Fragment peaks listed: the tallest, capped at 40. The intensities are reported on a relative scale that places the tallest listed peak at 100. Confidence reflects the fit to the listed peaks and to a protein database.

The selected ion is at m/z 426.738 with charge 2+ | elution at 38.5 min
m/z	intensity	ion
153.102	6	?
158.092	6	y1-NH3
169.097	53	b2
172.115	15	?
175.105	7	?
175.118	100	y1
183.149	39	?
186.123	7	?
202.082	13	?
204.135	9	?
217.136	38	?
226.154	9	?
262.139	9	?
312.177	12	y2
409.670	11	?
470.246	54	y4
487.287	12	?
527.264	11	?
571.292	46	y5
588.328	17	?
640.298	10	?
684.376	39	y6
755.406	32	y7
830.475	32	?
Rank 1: PALTGTHR (0.99)
Modified residues: none | Chemical formula: C36H61N13O11 | Monoisotopic mass: 851.4613 Da | Backbone bonds with an ion: 6 of 7 | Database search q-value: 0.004 | Cleavage: one end was not made by the enzyme | Residues the ladder does not order: G5-T6

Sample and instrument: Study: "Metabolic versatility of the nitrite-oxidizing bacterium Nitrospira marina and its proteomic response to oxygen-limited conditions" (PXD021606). Taxonomy: Nitrospira marina Nb-295. The sample: strain: Nb-295; material: cells. Protein digestion was performed with trypsin. The instrument in this experiment was Q Exactive.